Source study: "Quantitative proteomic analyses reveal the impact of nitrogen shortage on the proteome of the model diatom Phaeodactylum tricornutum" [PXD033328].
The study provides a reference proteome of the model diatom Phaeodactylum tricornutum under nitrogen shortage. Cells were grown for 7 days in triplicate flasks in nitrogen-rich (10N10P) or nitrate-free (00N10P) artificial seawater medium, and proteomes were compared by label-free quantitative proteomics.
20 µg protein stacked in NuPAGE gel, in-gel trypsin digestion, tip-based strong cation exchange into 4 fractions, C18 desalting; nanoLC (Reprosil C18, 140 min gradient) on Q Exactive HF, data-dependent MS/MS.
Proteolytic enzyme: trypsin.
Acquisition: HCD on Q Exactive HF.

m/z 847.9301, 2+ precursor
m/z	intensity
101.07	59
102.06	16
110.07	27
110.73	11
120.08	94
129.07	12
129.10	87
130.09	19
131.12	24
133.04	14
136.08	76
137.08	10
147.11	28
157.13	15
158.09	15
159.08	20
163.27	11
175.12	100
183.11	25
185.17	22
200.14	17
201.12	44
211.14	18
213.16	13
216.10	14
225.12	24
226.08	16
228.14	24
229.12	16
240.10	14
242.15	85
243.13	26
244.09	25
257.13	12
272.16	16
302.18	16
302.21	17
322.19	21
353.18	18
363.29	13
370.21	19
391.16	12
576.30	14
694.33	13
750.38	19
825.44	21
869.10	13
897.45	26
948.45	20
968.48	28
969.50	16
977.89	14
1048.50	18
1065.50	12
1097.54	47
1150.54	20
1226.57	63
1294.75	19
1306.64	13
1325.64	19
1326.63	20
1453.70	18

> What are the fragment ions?
Q immonium (101.07), E immonium (102.06), F immonium (120.08), y1-NH3 (158.09), y1 (175.12), b2-NH3 (225.12), b2 (242.15), b3-NH3 (353.18), b3 (370.21), y6 (750.38), y7 (897.45), y8 (968.48), y9 (1097.54), y10 (1226.57), y11 (1325.64), y12 (1453.70)

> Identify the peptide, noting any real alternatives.
LQQVEEAFQNFSVR (prob. 99%)

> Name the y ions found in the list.
y1, y6, y7, y8, y9, y10, y11 and y12.

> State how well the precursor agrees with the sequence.
The m/z should be 847.9285 in theory, so the error is +1.9 ppm.